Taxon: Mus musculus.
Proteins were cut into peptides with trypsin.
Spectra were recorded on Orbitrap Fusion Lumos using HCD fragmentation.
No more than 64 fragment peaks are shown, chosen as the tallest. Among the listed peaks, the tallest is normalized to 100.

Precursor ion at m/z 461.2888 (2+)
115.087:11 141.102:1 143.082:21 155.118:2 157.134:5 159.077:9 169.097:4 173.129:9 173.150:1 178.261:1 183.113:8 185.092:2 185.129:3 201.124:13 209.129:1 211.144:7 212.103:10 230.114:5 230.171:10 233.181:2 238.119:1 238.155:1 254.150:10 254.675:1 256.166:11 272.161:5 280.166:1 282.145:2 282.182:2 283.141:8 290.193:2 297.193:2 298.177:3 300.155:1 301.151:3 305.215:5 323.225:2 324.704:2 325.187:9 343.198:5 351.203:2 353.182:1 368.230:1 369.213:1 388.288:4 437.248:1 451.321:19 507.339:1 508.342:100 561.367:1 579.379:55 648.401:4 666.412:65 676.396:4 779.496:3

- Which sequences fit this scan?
  AALSAGK[TMTpro] 0.98

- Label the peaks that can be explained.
  a2	115.09
b2	143.08
internal AL-CO	157.13
internal SA	159.08
internal LS-CO	173.13
internal LS-H2O	183.11
internal AL	185.13
internal LS	201.12
b3-H2O	238.16
internal ALS-H2O	254.15
b3	256.17
internal ALS	272.16
tag ion	305.22
y4-H2O(2+)	324.70
b4-H2O	325.19
b4	343.20
y1	451.32
y2	508.34
y3-H2O	561.37
y3	579.38
y4-H2O	648.40
y4	666.41
y5	779.50

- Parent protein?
  3-ketoacyl-CoA thiolase, mitochondrial (Acaa2, Q8BWT1), residues 39 to 45; it is shared, with other genes numbering 1.

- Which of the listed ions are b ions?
  b2, b3 and b4.